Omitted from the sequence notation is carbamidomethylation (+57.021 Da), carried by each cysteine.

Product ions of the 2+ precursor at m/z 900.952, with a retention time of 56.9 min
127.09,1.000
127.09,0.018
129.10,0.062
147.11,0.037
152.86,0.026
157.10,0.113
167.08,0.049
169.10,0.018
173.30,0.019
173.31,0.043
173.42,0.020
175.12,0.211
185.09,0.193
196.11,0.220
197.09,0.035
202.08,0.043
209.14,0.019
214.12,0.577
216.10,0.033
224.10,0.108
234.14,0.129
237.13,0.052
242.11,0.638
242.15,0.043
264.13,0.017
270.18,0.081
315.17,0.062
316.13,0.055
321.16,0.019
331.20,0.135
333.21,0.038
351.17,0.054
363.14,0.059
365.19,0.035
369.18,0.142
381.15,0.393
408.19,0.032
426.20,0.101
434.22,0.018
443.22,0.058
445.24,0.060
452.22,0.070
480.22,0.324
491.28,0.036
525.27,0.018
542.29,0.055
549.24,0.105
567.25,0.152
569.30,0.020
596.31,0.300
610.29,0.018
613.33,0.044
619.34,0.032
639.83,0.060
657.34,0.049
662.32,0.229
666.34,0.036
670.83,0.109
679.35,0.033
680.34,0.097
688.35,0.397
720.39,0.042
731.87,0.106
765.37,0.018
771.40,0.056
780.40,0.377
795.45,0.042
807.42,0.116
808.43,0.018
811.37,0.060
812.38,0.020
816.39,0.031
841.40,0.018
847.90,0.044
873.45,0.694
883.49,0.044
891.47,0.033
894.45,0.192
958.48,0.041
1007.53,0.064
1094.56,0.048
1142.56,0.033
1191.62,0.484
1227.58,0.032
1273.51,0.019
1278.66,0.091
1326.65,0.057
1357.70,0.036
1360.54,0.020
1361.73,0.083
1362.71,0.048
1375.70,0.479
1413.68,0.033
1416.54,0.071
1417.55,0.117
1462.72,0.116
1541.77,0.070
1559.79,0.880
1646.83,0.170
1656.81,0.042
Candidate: GPSPSPSPSLSSTQSAVSK
Chance of being right: 99%
Next best: none in contention
PTMs: none
Formula: C75H125N21O30
Theoretical neutral mass: 1799.8901 Da
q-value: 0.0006
Source protein: NADH dehydrogenase [ubiquinone] iron-sulfur protein 7, mitochondrial (Ndufs7, Q9DC70)
Residues: 35-53
Measured neutral mass: 1799.889 Da
Cleavage: one end was not made by the enzyme
Labelled peaks:
127.09 → a2
129.10 → y1-H2O
147.11 → y1
157.10 → int PS-CO
167.08 → int PS-H2O
185.09 → int PS
214.12 → a3
216.10 → int QS
224.10 → b3-H2O
234.14 → y2
242.11 → b3
321.16 → b4-H2O
333.21 → y3
369.18 → int PSPS
408.19 → b5-H2O
426.20 → b5
491.28 → y5
596.31 → y12^2
610.29 → b7
619.34 → y6
639.83 → y13^2
679.35 → y14-H2O^2
688.35 → y14^2
720.39 → y7
731.87 → y15^2
771.40 → y16-H2O^2
780.40 → y16^2
807.42 → y8
894.45 → y9
1007.53 → y10
1094.56 → y11
1191.62 → y12
1278.66 → y13
1357.70 → y14-H2O
1375.70 → y14
1462.72 → y15
1541.77 → y16-H2O
1559.79 → y16
1646.83 → y17

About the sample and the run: The sample originates from Mus musculus. Conditions of this sample: genotype: wild type. The peptides result from digestion with trypsin. Spectra were recorded on Q Exactive Plus using HCD fragmentation.